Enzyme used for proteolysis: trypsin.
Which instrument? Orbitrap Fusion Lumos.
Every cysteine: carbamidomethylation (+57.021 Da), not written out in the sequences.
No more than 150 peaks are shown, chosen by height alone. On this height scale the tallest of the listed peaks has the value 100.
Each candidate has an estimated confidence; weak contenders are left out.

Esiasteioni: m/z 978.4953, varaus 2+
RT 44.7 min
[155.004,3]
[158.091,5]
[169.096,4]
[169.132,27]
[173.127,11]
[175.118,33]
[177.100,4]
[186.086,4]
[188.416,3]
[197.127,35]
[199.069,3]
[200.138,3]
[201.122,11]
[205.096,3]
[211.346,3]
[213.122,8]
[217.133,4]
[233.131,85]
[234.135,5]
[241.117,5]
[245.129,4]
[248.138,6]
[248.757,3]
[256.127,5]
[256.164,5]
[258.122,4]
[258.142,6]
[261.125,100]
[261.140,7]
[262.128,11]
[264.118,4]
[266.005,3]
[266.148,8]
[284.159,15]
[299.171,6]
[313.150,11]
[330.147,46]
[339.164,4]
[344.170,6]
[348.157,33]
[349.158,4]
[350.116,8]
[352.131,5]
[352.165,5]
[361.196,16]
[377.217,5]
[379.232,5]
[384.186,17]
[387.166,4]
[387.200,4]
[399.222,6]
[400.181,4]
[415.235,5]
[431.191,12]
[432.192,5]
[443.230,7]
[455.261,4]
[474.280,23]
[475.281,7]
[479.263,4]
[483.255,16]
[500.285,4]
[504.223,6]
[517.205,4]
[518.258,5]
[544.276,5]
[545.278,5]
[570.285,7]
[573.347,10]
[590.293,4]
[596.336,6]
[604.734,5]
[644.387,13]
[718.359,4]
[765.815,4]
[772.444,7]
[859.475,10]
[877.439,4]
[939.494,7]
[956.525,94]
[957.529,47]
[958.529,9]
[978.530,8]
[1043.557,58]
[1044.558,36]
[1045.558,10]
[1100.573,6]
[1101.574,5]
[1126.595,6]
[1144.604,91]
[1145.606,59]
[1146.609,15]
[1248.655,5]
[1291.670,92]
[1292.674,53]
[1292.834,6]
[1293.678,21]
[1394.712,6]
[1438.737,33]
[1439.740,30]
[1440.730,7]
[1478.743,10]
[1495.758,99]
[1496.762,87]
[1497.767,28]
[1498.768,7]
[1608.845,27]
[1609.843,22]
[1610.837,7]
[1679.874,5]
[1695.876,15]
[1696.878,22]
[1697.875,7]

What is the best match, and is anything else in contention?
M(+15.99)LSIGFFTSPSQAVIWR
Match confidence: almost certain
Other possibilities: none

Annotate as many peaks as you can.
175.118 (y1), 361.196 (y2), 474.280 (y3), 573.347 (y4), 644.387 (y5), 772.444 (y6), 859.475 (y7), 956.525 (y8), 1043.557 (y9), 1144.604 (y10), 1291.670 (y11), 1438.737 (y12), 1495.758 (y13), 1608.845 (y14), 1695.876 (y15), 261.125 (b2), 348.157 (b3), 518.258 (b5), 158.091 (y1-NH3), 344.170 (y2-NH3), 939.494 (y8-NH3), 1126.595 (y10-H2O), 1478.743 (y13-NH3), 197.127 (b2-CH4SO), 284.159 (b3-CH4SO), 330.147 (b3-H2O), 443.230 (b4-H2O), 233.131 (a2), 173.127 (LS-CO internal), 177.100 (GF-CO internal), 201.122 (LS internal), 205.096 (GF internal), 258.142 (SIG internal), 299.171 (QAV internal), 313.150 (PSQ internal), 352.165 (GFF internal), 384.186 (PSQA internal), 400.181 (SPSQ internal), 483.255 (PSQAV internal), 596.336 (PSQAVI internal), 234.135 (a2 13C), 262.128 (b2 13C), 349.158 (b3 13C), 475.281 (y3 13C), 957.529 (y8 13C), 958.529 (y8 13C2), 1044.558 (y9 13C), 1045.558 (y9 13C2), 1145.606 (y10 13C), 1146.609 (y10 13C2), 1292.674 (y11 13C), 1293.678 (y11 13C2), 1439.740 (y12 13C), 1496.762 (y13 13C), 1497.767 (y13 13C2), 1498.768 (y13 13C3), 1609.843 (y14 13C), 1610.837 (y14 13C2), 1696.878 (y15 13C), 1697.875 (y15 13C2)